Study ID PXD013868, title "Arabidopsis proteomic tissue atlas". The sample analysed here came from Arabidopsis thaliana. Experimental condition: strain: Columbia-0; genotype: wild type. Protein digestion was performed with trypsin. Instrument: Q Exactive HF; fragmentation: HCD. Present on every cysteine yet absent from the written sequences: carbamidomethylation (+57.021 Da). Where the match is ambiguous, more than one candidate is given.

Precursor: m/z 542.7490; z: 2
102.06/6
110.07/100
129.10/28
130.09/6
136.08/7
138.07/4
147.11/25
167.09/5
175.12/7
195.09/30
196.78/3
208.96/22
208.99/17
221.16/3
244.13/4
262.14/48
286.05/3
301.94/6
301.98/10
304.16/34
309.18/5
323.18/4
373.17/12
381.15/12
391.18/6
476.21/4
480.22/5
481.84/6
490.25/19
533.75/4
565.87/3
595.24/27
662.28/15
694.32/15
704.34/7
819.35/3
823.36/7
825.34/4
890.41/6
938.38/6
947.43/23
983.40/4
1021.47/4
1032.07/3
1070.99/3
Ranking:
  HGADVDVEDK (prob. 0.99)
Modified residues: none; Monoisotopic mass: 1083.4833 Da; Mass error: +0.2 ppm; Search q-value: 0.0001
Ions assigned:
* 102.06 = imm(E)
* 110.07 = imm(H)
* 129.10 = y1-18
* 130.09 = y1-17
* 147.11 = y1
* 167.09 = a2
* 195.09 = b2
* 244.13 = y2-18
* 262.14 = y2
* 373.17 = y3-18
* 381.15 = b4
* 391.18 = y3
* 480.22 = b5
* 490.25 = y4
* 533.75 = precursor-18^2
* 595.24 = b6
* 694.32 = b7
* 704.34 = y6
* 823.36 = b8
* 890.41 = y8
* 938.38 = b9
* 947.43 = y9